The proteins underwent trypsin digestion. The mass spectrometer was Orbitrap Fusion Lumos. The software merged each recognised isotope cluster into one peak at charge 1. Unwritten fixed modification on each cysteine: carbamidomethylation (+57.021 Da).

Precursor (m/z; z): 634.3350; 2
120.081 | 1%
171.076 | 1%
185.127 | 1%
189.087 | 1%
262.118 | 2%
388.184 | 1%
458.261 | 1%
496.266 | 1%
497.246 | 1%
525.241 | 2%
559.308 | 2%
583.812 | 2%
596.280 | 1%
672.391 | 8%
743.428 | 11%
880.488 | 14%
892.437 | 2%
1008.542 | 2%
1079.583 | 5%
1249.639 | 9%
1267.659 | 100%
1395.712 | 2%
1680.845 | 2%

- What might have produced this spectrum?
  TSAQHALTSVSR(+10)
Match confidence: 99%
Next best: n/a

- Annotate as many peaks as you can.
    171.076 b2-H2O
  185.127 y1
  189.087 b2
  388.184 b4
  458.261 y4
  496.266 y9-NH3^2+
  497.246 a5
  525.241 b5
  559.308 y5
  583.812 y11^2+
  596.280 b6
  672.391 y6
  743.428 y7
  880.488 y8
  1008.542 y9
  1079.583 y10
  1267.659 parent

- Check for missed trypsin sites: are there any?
  Zero missed sites.